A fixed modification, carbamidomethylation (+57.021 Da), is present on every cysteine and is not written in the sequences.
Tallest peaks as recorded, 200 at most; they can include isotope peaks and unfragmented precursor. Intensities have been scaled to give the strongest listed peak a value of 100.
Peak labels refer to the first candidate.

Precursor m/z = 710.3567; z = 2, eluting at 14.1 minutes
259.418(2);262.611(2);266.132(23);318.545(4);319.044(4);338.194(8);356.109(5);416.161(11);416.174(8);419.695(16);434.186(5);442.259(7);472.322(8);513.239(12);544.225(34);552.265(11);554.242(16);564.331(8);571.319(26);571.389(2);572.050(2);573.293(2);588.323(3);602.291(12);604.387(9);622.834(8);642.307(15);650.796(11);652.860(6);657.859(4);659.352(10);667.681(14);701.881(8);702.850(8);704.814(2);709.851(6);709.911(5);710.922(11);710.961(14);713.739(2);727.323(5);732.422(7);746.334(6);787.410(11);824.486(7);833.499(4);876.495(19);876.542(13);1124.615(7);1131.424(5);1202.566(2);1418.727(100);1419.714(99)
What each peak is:
y_6	564.331
y_9 +PSK	876.495
y_11(2+) +HQ	571.319
y_12(2+) +Y	652.860
b_3 +DYH	416.161
b_4 +Q	544.225
b_11	1202.566
y_7-NH3(2+)	338.194
y_11-NH3	1124.615
b_7-H2O(2+)	419.695
precursor	1419.714
int(PSKFAG)	588.323
First choice: DYHQPSKFAGAAK [0.90]
Modified residues: none | Molecular formula: C64H94N18O19 | Precursor error: +3.2 ppm | Share of listed intensity explained: 37% | Backbone bonds with an ion: 6 of 12 | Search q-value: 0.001 | Precursor neutral mass: 1418.699 Da | Residues whose order the peaks leave open: P5-K7, F8-A11, A12-K13

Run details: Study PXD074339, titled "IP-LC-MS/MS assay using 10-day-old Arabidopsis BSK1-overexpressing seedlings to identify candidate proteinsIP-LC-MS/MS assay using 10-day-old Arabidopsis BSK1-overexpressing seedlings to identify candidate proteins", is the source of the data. Species sampled: Arabidopsis thaliana. Sample conditions: material: seedlings; time: 10 days; extract: anti-GFP immunoprecipitation. Digestion enzyme: trypsin. Recorded with CID fragmentation (instrument: timsTOF Pro).